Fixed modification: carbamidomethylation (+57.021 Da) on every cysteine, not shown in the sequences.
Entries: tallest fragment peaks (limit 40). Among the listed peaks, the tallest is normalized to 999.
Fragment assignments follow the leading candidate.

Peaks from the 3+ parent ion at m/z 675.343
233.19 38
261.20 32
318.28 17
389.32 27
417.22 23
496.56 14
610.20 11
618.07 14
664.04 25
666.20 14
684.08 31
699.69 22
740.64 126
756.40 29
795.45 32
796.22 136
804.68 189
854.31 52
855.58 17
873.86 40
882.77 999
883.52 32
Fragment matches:
m/z 855.58: y7+
m/z 684.08: y12++
m/z 740.64: y13++
m/z 882.77: y16++
m/z 261.20: b2+
m/z 318.28: b3+
m/z 699.69: b13++
m/z 233.19: a2+
m/z 389.32: a4+
m/z 796.22: b15-NH3++ or y14-NH3++
m/z 804.68: b15++ or y14++
Sequences that fit:
1. FIGVQLDGSDHVEPLQNR | 0.99
Mods: none
Calculated monoisotopic mass: 2023.0123 Da
Matched intensity: 85%
Bond coverage: 6 of 17

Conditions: Taxon: Arabidopsis thaliana. The proteins underwent trypsin digestion. Fragmentation was carried out by CID, with LTQ Orbitrap as the instrument. Fragment tolerance: 0.5 m/z.